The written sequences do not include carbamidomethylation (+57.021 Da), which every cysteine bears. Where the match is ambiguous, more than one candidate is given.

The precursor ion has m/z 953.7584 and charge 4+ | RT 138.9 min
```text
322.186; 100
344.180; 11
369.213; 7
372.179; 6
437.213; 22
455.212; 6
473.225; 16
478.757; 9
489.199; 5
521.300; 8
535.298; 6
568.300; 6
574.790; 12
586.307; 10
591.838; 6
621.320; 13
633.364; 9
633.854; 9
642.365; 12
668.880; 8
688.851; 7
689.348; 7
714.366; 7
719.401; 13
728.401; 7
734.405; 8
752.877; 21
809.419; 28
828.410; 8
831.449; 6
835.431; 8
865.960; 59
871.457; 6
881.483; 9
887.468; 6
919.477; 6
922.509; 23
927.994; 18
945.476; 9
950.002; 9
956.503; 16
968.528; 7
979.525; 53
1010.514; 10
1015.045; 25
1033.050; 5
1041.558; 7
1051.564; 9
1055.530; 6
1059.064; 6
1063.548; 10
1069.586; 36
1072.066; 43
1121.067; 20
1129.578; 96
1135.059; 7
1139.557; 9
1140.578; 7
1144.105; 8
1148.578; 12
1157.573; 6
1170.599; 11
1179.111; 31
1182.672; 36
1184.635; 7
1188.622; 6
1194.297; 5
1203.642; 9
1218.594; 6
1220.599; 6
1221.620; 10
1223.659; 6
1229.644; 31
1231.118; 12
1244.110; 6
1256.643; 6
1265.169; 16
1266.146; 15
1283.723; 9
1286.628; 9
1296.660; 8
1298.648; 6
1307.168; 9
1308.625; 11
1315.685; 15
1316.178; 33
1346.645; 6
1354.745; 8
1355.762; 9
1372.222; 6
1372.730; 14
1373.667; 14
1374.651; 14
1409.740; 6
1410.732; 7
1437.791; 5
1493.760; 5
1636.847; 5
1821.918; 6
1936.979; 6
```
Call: TIEELQNKILTATVDNANILLQIDNARLAADDFR
Reliability: secure
Modified residues: none
Elemental formula: C165H275N47O56
Theoretical neutral mass: 3811.0116 Da
Error: -1.9 ppm
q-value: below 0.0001
Species: Homo sapiens
Neutral mass: 3811.004 Da
Assignments: {"y2": 322.186, "y20²⁺": 1129.578, "y15²⁺": 865.960, "y17²⁺": 979.525, "y19²⁺": 1072.066, "b9": 1069.586, "b10": 1182.672, "y24²⁺+i": 1316.178, "y22²⁺": 1229.644, "y21²⁺": 1179.111, "y14²⁺": 809.419, "y18²⁺": 1015.045, "y16²⁺": 922.509, "y3": 437.213, "y13²⁺": 752.877, "y20-NH3²⁺": 1121.067, "b17²⁺": 927.994, "b4": 473.225, "y23²⁺": 1265.169, "b8": 956.503, "y24²⁺": 1315.685, "y25²⁺+i": 1372.730, "b13-H2O²⁺": 719.401, "y10": 1148.578, "y10²⁺": 574.790, "b11²⁺": 642.365, "y21-NH3²⁺": 1170.599, "b3": 344.180, "y19-NH3²⁺": 1063.548, "b5": 586.307, "b11-NH3²⁺": 633.854, "y24-NH3²⁺": 1307.168, "b8²⁺": 478.757, "b11-H2O²⁺": 633.364, "b11": 1283.723, "b12-H2O²⁺": 668.880, "b12": 1354.745, "b7": 828.410, "b6": 714.366, "b13²⁺": 728.401, "b19²⁺": 1041.558, "y12²⁺+i": 689.348, "y12²⁺": 688.851, "b10²⁺": 591.838, "y25²⁺": 1372.222, "b4-H2O": 455.212, "b9²⁺": 535.298, "b17-NH3²⁺": 919.477, "int IEE": 372.179, "b5-H2O": 568.300, "y23-NH3²⁺": 1256.643, "b13-H2O": 1437.791, "b19-NH3²⁺": 1033.050}

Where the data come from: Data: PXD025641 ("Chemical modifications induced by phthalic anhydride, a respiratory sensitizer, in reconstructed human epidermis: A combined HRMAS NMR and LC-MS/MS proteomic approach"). Species of origin: Homo sapiens. Experimental condition: material: reconstructed human epidermis. The digest was prepared with trypsin. The spectra were recorded on Q Exactive HF.